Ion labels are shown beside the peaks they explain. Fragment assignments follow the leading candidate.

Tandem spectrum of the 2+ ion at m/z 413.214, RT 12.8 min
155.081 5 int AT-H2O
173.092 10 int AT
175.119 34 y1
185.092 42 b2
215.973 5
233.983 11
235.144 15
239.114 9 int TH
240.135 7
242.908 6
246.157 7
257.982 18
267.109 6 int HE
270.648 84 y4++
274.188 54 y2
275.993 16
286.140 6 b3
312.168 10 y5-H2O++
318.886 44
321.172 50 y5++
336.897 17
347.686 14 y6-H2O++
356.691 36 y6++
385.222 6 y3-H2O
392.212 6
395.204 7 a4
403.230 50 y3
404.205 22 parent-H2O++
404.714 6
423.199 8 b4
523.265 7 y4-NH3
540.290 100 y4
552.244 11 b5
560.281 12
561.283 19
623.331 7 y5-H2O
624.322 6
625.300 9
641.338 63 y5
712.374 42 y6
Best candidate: [Acetyl]-AATHEVR
Est. probability: 99%
Modifications: acetylation on the N-terminus
Calculated monoisotopic mass: 824.4141 Da
Backbone bonds with an ion: 6 of 6
Order taken from the database: none

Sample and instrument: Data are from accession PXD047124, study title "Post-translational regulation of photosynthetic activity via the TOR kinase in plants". The origin of the sample is Nicotiana benthamiana. Peptides were produced with trypsin as the protease. Acquisition details: instrument Q Exactive, fragmentation HCD.